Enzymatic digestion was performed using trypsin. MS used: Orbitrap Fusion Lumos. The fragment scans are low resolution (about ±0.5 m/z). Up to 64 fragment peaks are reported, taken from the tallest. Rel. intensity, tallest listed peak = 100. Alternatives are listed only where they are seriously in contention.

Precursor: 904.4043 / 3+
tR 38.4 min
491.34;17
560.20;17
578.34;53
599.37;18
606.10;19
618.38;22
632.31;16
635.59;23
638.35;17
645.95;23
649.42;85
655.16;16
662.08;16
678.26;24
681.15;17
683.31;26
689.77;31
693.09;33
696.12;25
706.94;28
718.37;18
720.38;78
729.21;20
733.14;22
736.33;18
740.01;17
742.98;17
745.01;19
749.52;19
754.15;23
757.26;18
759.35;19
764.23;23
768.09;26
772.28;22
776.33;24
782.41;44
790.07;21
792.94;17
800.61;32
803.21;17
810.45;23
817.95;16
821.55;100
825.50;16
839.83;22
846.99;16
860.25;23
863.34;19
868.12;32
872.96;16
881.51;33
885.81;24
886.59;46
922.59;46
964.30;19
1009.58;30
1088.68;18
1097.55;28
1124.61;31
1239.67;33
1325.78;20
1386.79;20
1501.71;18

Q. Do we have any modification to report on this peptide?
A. No, none to report.

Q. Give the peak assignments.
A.
491.34	y4
578.34	y5
649.42	y6
720.38	y7
821.55	y8
922.59	y9
1009.58	y10
1124.61	y11
1239.67	y12
1386.79	y13
1501.71	y14
782.41	b7
881.51	b8
1097.55	b10
1325.78	b12
886.59	b16-H2O 2+

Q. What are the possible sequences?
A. VGSDEFFVTDLDFDDSTTAASQTSR (prob. 0.99)

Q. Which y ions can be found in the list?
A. y4, y5, y6, y7, y8, y9, y10, y11, y12, y13 and y14.

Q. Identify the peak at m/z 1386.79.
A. m/z 1386.79 is due to y13, that is, the last 13 residues (FDDSTTAASQTSR), charge 1+.

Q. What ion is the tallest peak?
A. Ion y8 is the peak at m/z 821.55: the last 8 residues (TAASQTSR), charge 1+.

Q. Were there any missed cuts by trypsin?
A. It has none.